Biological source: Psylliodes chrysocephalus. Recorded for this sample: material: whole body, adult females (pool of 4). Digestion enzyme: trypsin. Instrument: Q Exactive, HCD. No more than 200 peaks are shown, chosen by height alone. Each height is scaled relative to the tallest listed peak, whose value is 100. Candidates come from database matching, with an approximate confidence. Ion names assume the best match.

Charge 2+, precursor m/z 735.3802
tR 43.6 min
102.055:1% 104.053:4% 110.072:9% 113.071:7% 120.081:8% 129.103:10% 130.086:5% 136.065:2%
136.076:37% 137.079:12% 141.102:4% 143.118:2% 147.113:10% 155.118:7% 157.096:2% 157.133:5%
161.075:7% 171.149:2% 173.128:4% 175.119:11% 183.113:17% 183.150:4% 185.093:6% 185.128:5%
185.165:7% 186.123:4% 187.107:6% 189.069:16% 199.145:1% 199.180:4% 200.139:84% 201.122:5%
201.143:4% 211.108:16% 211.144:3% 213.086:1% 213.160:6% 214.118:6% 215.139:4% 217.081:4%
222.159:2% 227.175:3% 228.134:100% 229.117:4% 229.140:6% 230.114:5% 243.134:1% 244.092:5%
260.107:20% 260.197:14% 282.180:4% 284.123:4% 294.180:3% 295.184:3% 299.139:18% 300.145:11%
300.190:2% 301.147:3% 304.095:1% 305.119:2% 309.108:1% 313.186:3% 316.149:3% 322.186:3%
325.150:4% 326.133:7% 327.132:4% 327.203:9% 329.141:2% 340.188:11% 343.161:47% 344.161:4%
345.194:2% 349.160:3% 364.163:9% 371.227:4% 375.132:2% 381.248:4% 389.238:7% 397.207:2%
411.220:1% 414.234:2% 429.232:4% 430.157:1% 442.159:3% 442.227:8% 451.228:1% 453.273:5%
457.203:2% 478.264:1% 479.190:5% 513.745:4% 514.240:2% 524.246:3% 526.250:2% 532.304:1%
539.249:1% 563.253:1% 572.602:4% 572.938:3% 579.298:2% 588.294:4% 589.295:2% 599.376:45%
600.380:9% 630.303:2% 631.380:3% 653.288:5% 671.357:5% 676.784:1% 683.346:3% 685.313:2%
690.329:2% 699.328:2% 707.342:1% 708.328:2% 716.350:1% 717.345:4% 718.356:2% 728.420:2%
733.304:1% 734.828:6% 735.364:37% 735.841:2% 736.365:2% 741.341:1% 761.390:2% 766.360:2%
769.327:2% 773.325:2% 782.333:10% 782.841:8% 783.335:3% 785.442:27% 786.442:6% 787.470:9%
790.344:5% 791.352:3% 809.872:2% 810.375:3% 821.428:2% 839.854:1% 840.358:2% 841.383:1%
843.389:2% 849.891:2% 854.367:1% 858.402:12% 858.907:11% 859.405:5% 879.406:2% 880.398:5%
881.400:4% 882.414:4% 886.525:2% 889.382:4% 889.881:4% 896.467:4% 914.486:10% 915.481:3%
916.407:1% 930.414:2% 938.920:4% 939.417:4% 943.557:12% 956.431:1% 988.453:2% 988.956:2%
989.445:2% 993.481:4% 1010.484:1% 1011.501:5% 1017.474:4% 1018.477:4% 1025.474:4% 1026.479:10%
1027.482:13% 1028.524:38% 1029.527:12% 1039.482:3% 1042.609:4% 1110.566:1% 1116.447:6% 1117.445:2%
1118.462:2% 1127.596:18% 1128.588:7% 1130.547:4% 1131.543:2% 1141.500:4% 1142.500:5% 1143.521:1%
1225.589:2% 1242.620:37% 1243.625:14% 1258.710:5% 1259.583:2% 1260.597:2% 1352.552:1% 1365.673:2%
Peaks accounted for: y1 147.113; y2 260.197; y3 389.238; y5 599.376; y6 728.420; y7 785.442; y8 914.486; y9 1028.524; y10 1127.596; y11 1242.620; b2 228.134; b3 343.161; b4 442.227; b6 685.313; y1-H2O 129.103; y1-NH3 130.086; y3-H2O 371.227; y8-H2O 896.467; y9-NH3 1011.501; y10-NH3 1110.566; y11-NH3 1225.589; b2-NH3 211.108; b3-H2O 325.150; b3-NH3 326.133; b5-NH3 539.249; a2 200.139; a4 414.234; internal-PL-CO 183.150; internal-VN-CO 186.123; internal-LD-CO 201.122; internal-PL 211.144; internal-VN 214.118; internal-LE-CO 215.139; internal-LD 229.117; internal-LE 243.134; internal-NE 244.092; internal-GEP 284.123; internal-EPL 340.188; internal-GEPL 397.207; internal-NEGE 430.157; internal-PLEL 453.273; imm E 102.055; a2 13C 201.143; b2 13C 229.140; b3 13C 344.161; y5 13C 600.380; y7 13C 786.442; y9 13C 1029.527; y11 13C 1243.625
Match: NLDVNEGEPLELK
Certainty: 0.99
Alternatives: nothing close
Modifications: none
Bonds covered: 10 of 12
Protein: Obscurin (PSYICH_LOCUS8494, A0A9P0GFX6)
Species: Psylliodes chrysocephalus